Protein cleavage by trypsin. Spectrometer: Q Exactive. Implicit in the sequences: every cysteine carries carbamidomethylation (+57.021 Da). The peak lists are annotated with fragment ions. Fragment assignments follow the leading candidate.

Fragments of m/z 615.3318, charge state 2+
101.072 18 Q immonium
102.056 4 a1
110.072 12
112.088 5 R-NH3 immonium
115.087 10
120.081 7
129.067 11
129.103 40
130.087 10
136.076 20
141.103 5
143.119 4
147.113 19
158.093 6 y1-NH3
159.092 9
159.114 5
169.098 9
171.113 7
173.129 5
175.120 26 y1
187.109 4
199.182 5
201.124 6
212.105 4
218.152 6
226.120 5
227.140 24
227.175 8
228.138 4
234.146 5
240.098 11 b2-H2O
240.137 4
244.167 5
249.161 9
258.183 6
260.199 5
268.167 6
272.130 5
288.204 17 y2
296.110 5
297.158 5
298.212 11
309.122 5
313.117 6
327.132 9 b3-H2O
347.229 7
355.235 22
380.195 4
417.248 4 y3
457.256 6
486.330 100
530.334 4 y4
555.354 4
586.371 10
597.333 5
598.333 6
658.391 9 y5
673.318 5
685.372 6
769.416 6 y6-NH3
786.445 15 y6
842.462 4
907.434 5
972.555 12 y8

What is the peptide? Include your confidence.
EQSVQQIELR (prob. 90%)

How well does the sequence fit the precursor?
The calculated m/z equals 615.3279; accordingly, the error equals +6.4 ppm.

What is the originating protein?
Nucleoporin Nup159/Nup146 N-terminal domain-containing protein (NCU08604, Q7SDF8), residues 1286 to 1295.